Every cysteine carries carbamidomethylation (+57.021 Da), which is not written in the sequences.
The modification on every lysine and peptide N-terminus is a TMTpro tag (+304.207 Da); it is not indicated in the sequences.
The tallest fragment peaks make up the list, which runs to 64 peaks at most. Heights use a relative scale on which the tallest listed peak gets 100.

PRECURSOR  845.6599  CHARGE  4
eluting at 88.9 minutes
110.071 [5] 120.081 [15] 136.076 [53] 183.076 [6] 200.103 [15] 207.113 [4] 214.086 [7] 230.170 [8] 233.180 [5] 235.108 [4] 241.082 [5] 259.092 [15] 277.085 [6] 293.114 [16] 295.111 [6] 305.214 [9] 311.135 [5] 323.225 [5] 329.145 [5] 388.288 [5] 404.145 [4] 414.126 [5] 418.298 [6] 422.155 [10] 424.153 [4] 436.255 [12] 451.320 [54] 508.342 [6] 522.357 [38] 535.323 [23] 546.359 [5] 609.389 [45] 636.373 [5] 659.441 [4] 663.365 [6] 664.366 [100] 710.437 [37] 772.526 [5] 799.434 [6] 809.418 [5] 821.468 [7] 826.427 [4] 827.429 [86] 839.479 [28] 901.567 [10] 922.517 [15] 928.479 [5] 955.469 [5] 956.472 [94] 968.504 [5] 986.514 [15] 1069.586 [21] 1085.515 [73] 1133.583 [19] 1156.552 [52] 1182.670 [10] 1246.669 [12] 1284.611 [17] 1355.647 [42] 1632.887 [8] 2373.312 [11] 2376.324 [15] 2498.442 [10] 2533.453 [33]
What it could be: {"MVEYEEAQAYADDNSLLFM(ox)ETSAK": 0.99}
Mods: oxidation on M19 | Chemical formula: C135[13C]14H229N29[15N]4O51S2 | Calculated monoisotopic mass: 3378.6133 Da | Error: -0.8 ppm | Source protein: small monomeric GTPase (Rab5b, F7F3T1) | Residues: 142-165 | Observed mass: 3378.610 Da | Order not shown by the fragments: Y10-L16
Assignments:
110.071 [5][unknown] 120.081 [15][imm(F)] 136.076 [53][imm(Y)] 183.076 [6][unknown] 200.103 [15][internal-AQ] 207.113 [4][internal-AY-CO] 214.086 [7][unknown] 230.170 [8][unknown] 233.180 [5][unknown] 235.108 [4][internal-AY] 241.082 [5][internal-EE-H2O] 259.092 [15][internal-EE] 277.085 [6][internal-M(ox)E] 293.114 [16][internal-EY] 295.111 [6][internal-FM(ox)] 305.214 [9][tag ion] 311.135 [5][internal-EAQ-H2O] 323.225 [5][unknown] 329.145 [5][internal-EAQ] 388.288 [5][unknown] 404.145 [4][internal-EYE-H2O] 414.126 [5][unknown] 418.298 [6][unknown] 422.155 [10][internal-EYE] 424.153 [4][internal-FM(ox)E] 436.255 [12][b1] 451.320 [54][y1] 508.342 [6][unknown] 522.357 [38][y2] 535.323 [23][b2] 546.359 [5][unknown] 609.389 [45][y3] 636.373 [5][a3] 659.441 [4][unknown] 663.365 [6][unknown] 664.366 [100][b3] 710.437 [37][y4] 772.526 [5][unknown] 799.434 [6][a4] 809.418 [5][b4-H2O] 821.468 [7][y5-H2O] 826.427 [4][unknown] 827.429 [86][b4] 839.479 [28][y5] 901.567 [10][unknown] 922.517 [15][y6-CH4SO] 928.479 [5][a5] 955.469 [5][unknown] 956.472 [94][b5] 968.504 [5][y6-H2O] 986.514 [15][y6] 1069.586 [21][y7-CH4SO] 1085.515 [73][b6] 1133.583 [19][y7] 1156.552 [52][b7] 1182.670 [10][y8-CH4SO] 1246.669 [12][y8] 1284.611 [17][b8] 1355.647 [42][b9] 1632.887 [8][unknown] 2373.312 [11][unknown] 2376.324 [15][unknown] 2498.442 [10][unknown] 2533.453 [33][unknown]

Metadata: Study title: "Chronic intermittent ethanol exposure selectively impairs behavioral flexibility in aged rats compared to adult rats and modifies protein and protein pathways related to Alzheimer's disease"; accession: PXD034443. Origin (species): Rattus norvegicus. Experimental condition: material: hippocampus; time: aged (70 weeks old at start); tmt mix: ethanol gavage and water gavage rats; fraction: 15. Peptides were generated by digestion with trypsin. Spectra from Q Exactive HF.